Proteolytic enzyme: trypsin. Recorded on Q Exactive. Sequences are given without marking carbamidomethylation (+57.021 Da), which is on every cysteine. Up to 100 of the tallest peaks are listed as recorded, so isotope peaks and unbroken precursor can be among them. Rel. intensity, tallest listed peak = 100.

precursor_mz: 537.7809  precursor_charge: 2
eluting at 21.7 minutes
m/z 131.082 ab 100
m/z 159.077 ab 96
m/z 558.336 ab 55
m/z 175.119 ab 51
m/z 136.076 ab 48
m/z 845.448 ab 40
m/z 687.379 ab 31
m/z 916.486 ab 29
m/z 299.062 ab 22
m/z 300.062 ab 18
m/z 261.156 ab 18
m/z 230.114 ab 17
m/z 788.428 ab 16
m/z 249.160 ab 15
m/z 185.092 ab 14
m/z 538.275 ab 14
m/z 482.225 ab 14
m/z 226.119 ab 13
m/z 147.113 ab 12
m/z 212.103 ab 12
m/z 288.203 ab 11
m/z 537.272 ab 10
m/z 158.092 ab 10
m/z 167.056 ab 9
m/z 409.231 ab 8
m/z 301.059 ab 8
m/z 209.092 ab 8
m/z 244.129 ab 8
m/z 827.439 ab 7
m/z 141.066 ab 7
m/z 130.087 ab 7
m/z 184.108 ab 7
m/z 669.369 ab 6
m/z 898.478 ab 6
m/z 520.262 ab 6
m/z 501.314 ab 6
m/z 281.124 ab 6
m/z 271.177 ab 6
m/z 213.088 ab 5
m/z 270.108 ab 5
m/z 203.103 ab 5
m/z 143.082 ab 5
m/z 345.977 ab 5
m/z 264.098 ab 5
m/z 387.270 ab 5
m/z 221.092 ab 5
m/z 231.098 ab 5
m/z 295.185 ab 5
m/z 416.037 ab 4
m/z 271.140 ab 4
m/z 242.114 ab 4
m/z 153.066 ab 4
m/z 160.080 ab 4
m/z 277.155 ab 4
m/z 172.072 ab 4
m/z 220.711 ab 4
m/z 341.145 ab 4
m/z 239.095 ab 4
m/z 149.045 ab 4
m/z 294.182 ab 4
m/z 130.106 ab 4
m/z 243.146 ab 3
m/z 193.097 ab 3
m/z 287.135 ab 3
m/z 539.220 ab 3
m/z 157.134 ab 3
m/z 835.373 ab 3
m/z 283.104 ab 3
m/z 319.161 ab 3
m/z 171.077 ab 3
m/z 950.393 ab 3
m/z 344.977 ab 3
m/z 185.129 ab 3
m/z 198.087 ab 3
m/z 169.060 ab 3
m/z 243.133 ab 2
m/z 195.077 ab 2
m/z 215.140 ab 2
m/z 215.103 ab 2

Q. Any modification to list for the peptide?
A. None.

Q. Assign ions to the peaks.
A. 131.082 = a2 | 141.066 = b2-H2O | 143.082 = internal-AA | 158.092 = y1-NH3 | 159.077 = b2 | 160.080 = b2 iso1 | 172.072 = internal-GN | 175.119 = y1 | 203.103 = internal-TE-CO | 212.103 = b3-H2O | 213.088 = internal-TE-H2O | 230.114 = b3 | 231.098 = internal-TE | 271.140 = internal-GNV | 271.177 = y2-NH3 | 287.135 = b4 | 288.203 = y2 | 387.270 = y3 | 501.314 = y4 | 558.336 = y5 | 669.369 = y6-H2O | 687.379 = y6 | 788.428 = y7 | 827.439 = y8-H2O | 845.448 = y8 | 898.478 = y9-H2O | 916.486 = y9

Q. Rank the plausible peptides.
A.
  SAAGTEGNVLR, probability 99%

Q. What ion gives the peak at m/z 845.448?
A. What appears at m/z 845.448 is y8, namely the last 8 residues (GTEGNVLR), charge 1+.

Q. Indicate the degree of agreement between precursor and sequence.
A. A theoretical m/z of 537.7805 puts the error at +0.7 ppm.

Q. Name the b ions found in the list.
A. b2, b3 and b4.